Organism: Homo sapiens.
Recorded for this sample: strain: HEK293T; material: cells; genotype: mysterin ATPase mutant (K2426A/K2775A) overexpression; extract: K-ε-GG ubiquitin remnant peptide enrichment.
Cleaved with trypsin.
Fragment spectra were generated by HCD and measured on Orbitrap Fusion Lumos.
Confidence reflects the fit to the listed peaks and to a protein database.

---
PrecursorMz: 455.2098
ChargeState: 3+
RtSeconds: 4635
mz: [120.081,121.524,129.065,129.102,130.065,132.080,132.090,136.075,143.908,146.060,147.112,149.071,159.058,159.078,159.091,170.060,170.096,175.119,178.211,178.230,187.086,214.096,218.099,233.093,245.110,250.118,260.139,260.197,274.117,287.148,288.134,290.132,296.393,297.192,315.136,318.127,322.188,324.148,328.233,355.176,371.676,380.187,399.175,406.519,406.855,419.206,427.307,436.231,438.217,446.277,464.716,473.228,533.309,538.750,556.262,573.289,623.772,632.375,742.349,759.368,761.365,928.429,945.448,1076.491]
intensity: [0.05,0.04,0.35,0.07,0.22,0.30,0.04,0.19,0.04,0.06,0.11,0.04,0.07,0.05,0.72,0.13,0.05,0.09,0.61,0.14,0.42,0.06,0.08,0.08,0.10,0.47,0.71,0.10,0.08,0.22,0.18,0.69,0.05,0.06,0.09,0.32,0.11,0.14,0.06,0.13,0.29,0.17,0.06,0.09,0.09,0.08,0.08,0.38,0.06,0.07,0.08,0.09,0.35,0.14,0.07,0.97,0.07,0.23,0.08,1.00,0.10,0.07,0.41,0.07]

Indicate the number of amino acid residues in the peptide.
It contains 9 residues.

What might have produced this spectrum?
TWMWWHNFR (confidence 99%)

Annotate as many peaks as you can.
175.12 -> y1 +R; 322.19 -> y2 +F; 436.23 -> y3 +N; 573.29 -> y4 +H; 287.15 -> y4²⁺; 759.37 -> y5 +W; 380.19 -> y5²⁺; 945.45 -> y6 +W; 473.23 -> y6²⁺; 1076.49 -> y7 +M; 538.75 -> y7²⁺; 288.13 -> b2 +TW; 419.21 -> y3-NH3; 556.26 -> y4-NH3; 742.35 -> y5-NH3; 371.68 -> y5-NH3²⁺; 928.43 -> y6-NH3; 464.72 -> y6-NH3²⁺; 260.14 -> a2; 290.13 -> int WM-CO; 318.13 -> int WM; 324.15 -> int WH; 399.18 -> int HNF; 120.08 -> immonium F; 159.09 -> immonium W